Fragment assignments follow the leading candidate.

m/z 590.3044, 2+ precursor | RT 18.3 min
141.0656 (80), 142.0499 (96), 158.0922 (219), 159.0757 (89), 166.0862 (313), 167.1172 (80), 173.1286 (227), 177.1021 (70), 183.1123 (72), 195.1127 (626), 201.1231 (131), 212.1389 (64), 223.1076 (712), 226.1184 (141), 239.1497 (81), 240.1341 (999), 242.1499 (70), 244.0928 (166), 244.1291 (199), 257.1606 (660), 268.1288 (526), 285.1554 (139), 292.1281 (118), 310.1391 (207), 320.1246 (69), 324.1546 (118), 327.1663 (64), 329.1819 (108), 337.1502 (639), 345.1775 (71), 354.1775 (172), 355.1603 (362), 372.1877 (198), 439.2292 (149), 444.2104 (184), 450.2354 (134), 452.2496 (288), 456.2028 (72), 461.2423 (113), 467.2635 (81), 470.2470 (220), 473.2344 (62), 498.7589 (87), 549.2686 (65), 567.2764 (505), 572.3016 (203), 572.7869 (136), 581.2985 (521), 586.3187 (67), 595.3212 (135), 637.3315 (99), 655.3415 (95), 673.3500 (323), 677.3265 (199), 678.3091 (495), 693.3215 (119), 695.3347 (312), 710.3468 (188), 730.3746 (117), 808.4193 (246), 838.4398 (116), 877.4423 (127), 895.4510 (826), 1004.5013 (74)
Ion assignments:
166.0862: y1
223.1076: y2
324.1546: y3
452.2496: y4
567.2764: y5
695.3347: y6
808.4193: y7
895.4510: y8
285.1554: b2
372.1877: b3
549.2686: y5-H2O
677.3265: y6-H2O
678.3091: y6-NH3
877.4423: y8-H2O
268.1288: b2-NH3
354.1775: b3-H2O
355.1603: b3-NH3
467.2635: b4-H2O
595.3212: b5-H2O
710.3468: b6-H2O
838.4398: b7-H2O
470.2470: b8-H2O^2+
498.7589: b9-H2O^2+
158.0922: a1
257.1606: a2
581.2985: p-H2O^2+
141.0656: internal-TG-H2O
159.0757: internal-TG
173.1286: internal-SL-CO
183.1123: internal-SL-H2O
201.1231: internal-SL
242.1499: internal-LQ
244.0928: internal-QD
244.1291: internal-DK
327.1663: internal-DKT-H2O
329.1819: internal-SLQ
345.1775: internal-DKT
444.2104: internal-SLQD
473.2344: internal-QDKT
Sequences that fit:
1. [Carbamidomethyl]-QVSLQDKTGF | 65%
Measured neutral mass: 1178.594 Da

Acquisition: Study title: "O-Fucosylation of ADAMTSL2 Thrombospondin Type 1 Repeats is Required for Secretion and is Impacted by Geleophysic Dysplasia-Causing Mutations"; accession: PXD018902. The sample material stems from Mus musculus. The sample: strain: HEK293T (expression host); material: purified recombinant ADAMTSL2-Myc-6xHis protein. Proteolysis: chymotrypsin. Mass spectrometer: Q Exactive. Fragmentation method: HCD.